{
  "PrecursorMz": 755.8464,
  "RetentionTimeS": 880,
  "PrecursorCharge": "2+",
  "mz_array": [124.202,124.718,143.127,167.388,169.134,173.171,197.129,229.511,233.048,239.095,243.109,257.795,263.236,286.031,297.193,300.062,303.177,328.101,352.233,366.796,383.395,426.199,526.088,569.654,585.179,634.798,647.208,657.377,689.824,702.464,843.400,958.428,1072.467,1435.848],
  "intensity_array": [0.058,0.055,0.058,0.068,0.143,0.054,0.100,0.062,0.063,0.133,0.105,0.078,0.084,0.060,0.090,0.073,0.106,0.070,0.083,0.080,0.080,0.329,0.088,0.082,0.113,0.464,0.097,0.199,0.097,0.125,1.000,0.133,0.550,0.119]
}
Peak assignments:
  169.134 internal PV-CO
  197.129 internal PV
  243.109 b3
  303.177 y2
  426.199 internal PVND
  634.798 y11(2+)
  689.824 y12-H2O(2+)
  843.400 y7
  958.428 y8
  1072.467 y9
Suggested sequence: GGQPVNDPNAEEQR (confidence 90%)
Modified residues: none
Elemental formula: C60H95N21O25
Theoretical neutral mass: 1509.6808 Da
Matched intensity: 59%
Cleavages seen: 5 of 13
Taxon: Candidatus Thiodictyon
Order taken from the database: G1-Q3, P4-V5, P8-E12, Q13-R14

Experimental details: The material is from Candidatus Thiodictyon syntrophicum str. Cad16. Sample details: strain: Cad16T; genome: GCA_002813775.1; material: cells from in situ dialysis bag culture; medium: autotrophic Pfennig's medium II; setting: Lake Cadagno chemocline, in situ. The peptides result from digestion with trypsin. Spectra from Q Exactive, fragmentation method HCD.